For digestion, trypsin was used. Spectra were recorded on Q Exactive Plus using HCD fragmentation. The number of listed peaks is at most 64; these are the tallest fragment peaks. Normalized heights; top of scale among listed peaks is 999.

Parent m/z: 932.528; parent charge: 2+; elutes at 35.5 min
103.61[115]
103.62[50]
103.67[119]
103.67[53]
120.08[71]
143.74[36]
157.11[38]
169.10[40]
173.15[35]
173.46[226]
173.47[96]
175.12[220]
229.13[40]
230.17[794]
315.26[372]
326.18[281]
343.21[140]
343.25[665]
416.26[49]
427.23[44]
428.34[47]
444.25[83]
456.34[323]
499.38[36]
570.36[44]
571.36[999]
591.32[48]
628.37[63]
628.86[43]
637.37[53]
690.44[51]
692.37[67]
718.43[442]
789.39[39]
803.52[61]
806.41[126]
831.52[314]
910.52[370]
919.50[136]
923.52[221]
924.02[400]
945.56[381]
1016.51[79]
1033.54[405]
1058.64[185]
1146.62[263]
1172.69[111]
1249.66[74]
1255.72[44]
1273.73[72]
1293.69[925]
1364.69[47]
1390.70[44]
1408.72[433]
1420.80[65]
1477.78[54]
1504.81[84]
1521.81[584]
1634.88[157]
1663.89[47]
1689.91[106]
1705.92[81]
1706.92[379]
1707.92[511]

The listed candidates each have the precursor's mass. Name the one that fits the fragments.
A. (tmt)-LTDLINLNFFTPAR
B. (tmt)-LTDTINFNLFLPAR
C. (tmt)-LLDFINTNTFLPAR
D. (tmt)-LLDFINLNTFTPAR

Final answer: D, (tmt)-LLDFINLNTFTPAR. Matching the b and y ions to the spectrum gives 9 for A, 5 for B, 15 for C and 22 for D.

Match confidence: 99%
Assigned peaks:
571.36	b3
1293.69	y11
230.17	tag ion
343.25	b1
1521.81	y13
718.43	b4
1408.72	y12
1033.54	y9
924.02	prec-NH3++
945.56	b6
315.26	a1
456.34	b2
831.52	b5
326.18	y3-NH3
1146.62	y10
923.52	prec-H2O++
175.12	y1
1058.64	b7
343.21	y3
919.50	y8
806.41	y7
1172.69	b8
444.25	y4
1016.51	y9-NH3
1273.73	b9
120.08	Imm-F
692.37	y6
1420.80	b10
803.52	a5
690.44	a4
591.32	y5
428.34	a2
1255.72	b9-H2O
1390.70	y12-H2O
427.23	y4-NH3
229.13	y2-NH3
169.10	internal-PA
789.39	y7-NH3
157.11	y1-H2O